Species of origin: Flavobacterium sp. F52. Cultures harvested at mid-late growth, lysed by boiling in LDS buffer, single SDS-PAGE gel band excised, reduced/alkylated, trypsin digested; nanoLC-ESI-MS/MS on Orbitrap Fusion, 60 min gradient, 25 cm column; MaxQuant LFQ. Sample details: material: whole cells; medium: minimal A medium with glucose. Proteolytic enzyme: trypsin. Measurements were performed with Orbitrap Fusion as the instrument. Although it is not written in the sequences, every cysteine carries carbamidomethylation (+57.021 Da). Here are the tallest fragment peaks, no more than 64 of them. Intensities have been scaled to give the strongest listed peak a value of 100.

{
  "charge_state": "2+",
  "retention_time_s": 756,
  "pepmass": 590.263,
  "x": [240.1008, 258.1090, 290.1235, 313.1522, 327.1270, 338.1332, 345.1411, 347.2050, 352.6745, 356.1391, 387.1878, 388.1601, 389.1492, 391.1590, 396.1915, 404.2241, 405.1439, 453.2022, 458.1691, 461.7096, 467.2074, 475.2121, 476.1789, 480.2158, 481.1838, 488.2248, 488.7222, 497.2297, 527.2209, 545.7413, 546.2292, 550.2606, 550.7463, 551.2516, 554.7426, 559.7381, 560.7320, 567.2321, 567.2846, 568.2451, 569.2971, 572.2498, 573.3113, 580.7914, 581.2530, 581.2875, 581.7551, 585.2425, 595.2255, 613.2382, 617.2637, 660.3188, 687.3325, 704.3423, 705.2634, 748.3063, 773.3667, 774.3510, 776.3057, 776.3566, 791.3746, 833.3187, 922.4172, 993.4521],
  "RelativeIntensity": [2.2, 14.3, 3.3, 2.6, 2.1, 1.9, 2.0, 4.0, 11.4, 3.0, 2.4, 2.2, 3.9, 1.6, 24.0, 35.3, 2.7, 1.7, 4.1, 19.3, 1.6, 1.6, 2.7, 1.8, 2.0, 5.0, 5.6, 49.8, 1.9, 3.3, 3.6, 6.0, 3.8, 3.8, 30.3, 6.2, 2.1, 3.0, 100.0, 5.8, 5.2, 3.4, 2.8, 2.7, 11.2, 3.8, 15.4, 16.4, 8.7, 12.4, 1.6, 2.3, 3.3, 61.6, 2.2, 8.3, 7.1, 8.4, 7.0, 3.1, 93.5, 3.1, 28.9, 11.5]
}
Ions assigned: b3-H2O (240.1008); b3 (258.1090); y3 (347.2050); y6^2+ (352.6745); y7-H2O^2+ (387.1878); internal-SH(+15.99)F (388.1601); b4 (389.1492); y7^2+ (396.1915); y4 (404.2241); internal-DAMS (405.1439); y8-NH3^2+ (453.2022); b5-H2O (458.1691); y8^2+ (461.7096); b5 (476.1789); y9-H2O^2+ (488.2248); y9-NH3^2+ (488.7222); y9^2+ (497.2297); y10-H2O^2+ (545.7413); y10-NH3^2+ (546.2292); y10^2+ (554.7426); parent-H2O^2+ (581.2530); parent-NH3^2+ (581.7551); y6 (704.3423); a7 (748.3063); y7-H2O (773.3667); y7-NH3 (774.3510); b7 (776.3057); y7 (791.3746); b8 (833.3187); y8 (922.4172); y9 (993.4521)
Proposed sequence: ADAMSH(+15.99)FGTAR - near certain, 99%
PTMs: oxidation on H6; Chemical formula: C48H74N16O17S; Theoretical neutral mass: 1178.5139 Da; Intensity explained: 68%; Source protein: Phenylalanine--tRNA ligase beta subunit (pheT, A0AAC9D3I0); Position in protein: 175-185; Order not shown by the fragments: H6-F7, T9-R11